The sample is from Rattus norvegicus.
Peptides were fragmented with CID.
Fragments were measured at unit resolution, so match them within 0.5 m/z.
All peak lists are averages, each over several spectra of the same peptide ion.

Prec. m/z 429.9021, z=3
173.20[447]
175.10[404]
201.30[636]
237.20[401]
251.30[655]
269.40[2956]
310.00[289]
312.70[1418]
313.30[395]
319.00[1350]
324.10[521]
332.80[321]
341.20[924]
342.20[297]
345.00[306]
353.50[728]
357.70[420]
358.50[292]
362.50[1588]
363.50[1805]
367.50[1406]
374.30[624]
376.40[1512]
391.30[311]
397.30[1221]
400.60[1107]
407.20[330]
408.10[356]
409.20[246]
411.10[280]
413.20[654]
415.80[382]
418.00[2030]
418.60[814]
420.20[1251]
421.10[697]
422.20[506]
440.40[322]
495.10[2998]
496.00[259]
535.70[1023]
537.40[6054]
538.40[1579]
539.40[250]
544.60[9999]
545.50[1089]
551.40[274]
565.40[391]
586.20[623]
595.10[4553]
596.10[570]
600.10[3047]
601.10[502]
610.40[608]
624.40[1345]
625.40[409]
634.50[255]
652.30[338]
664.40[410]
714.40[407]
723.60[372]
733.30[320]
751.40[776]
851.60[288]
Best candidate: VTVHQVSPQHR (high)
Elemental formula: C55H90N20O16
Theoretical neutral mass: 1286.6844 Da
Matched intensity: 62%
Backbone bonds with an ion: 9 of 10
From protein: Regulator of microtubule dynamics protein 2 (Rmdn2, Q498D5)
Protein positions: 115-125
Organism: Rattus norvegicus
Residues whose order the peaks leave open: Q9-H10
Annotated peaks:
173.20[447] <a2>
175.10[404] <y1>
201.30[636] <b2>
237.20[401] <unknown>
251.30[655] <unknown>
269.40[2956] <y4^2>
310.00[289] <unknown>
312.70[1418] <y5^2>
313.30[395] <unknown>
319.00[1350] <unknown>
324.10[521] <unknown>
332.80[321] <b6^2>
341.20[924] <unknown>
342.20[297] <unknown>
345.00[306] <unknown>
353.50[728] <unknown>
357.70[420] <unknown>
358.50[292] <unknown>
362.50[1588] <y6^2>
363.50[1805] <y9^3>
367.50[1406] <b7-18^2>
374.30[624] <unknown>
376.40[1512] <b7^2>
391.30[311] <unknown>
397.30[1221] <y10^3>
400.60[1107] <unknown>
407.20[330] <unknown>
408.10[356] <unknown>
409.20[246] <unknown>
411.10[280] <unknown>
413.20[654] <unknown>
415.80[382] <unknown>
418.00[2030] <unknown>
418.60[814] <unknown>
420.20[1251] <unknown>
421.10[697] <unknown>
422.20[506] <unknown>
440.40[322] <y3>
495.10[2998] <y8^2>
496.00[259] <unknown>
535.70[1023] <unknown>
537.40[6054] <y4>
538.40[1579] <y4 13C>
539.40[250] <unknown>
544.60[9999] <y9^2>
545.50[1089] <unknown>
551.40[274] <unknown>
565.40[391] <b5>
586.20[623] <unknown>
595.10[4553] <y10^2>
596.10[570] <unknown>
600.10[3047] <unknown>
601.10[502] <unknown>
610.40[608] <unknown>
624.40[1345] <y5>
625.40[409] <y5 13C>
634.50[255] <unknown>
652.30[338] <unknown>
664.40[410] <b6>
714.40[407] <unknown>
723.60[372] <unknown>
733.30[320] <unknown>
751.40[776] <b7>
851.60[288] <y7>